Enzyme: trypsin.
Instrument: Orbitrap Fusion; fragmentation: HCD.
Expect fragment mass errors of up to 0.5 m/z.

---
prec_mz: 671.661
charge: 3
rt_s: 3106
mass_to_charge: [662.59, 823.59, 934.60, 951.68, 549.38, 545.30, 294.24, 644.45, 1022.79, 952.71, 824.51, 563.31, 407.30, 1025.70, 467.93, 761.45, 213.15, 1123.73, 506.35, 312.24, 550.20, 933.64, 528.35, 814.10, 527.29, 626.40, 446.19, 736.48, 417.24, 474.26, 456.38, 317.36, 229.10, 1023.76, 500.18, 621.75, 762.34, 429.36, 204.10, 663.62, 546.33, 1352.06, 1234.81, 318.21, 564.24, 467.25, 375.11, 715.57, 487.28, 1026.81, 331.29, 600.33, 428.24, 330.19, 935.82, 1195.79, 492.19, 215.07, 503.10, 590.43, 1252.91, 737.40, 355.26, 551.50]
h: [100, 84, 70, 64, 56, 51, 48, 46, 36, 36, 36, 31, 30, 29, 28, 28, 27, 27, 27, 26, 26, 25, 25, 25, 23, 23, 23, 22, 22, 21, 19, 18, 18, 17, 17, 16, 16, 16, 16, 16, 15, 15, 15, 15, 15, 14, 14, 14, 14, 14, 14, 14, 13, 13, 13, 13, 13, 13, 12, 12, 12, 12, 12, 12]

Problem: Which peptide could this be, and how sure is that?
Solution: TSSDTAVVETAQSDDVIFK
Confidence: almost certain
Other contenders: none

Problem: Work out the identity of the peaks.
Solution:
y2 294.24
y3 407.30
b9++ 446.19
b5-H2O 474.26
b5 492.19
y4 506.35
b6-H2O 545.30
b6-H2O iso1 546.33
b6 563.31
b6 iso1 564.24
b7-H2O 644.45
b7 662.59
b7 iso1 663.62
y6 736.48
y6 iso1 737.40
b8 or y14++ 761.45
y7 823.59
y7 iso1 824.51
y8 951.68
y8 iso1 952.71
y9 1022.79
y9 iso1 1023.76
y10 1123.73
y11 1252.91